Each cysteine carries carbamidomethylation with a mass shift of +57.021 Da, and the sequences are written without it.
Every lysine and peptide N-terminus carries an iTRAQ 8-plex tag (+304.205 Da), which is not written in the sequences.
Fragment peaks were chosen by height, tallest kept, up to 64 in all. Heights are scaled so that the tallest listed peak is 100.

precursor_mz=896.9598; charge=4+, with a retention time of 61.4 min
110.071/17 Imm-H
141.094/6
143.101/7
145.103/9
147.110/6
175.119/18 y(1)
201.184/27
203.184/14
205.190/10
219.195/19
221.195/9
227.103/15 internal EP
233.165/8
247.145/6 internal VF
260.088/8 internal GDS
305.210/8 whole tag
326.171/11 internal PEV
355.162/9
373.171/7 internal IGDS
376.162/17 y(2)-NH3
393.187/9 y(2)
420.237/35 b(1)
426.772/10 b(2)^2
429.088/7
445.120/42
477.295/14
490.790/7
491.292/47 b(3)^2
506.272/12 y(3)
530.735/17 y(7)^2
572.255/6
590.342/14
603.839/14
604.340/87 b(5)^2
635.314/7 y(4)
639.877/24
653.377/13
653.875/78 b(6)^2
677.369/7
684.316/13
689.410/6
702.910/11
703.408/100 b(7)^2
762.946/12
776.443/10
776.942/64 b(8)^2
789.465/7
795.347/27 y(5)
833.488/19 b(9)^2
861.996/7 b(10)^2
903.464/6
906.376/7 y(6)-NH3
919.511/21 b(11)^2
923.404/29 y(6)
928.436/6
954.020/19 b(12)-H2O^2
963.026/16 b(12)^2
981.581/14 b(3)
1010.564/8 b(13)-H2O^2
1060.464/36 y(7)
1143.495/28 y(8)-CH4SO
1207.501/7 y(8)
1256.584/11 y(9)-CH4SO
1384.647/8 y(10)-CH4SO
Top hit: DKEPEVVFIGDSLVQLM[Oxidation]HQCEIW[Dioxidation]R
Reliability: 0.90
PTMs: oxidation on M17 and dioxidation on W23; Calculated monoisotopic mass: 3583.8264 Da; Explained intensity: 71%; Bond coverage: 19 of 23; Protein match: Platelet-activating factor acetylhydrolase IB subunit alpha1 (Pafah1b3, O35263); Location: 37-60

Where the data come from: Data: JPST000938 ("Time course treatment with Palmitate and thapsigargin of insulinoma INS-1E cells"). Derived from Rattus rattus. Recorded for this sample: material: INS-1E insulinoma cells; strain: INS-1E. The protease used was trypsin. Precursors were fragmented using HCD; instrument: LTQ Orbitrap Velos.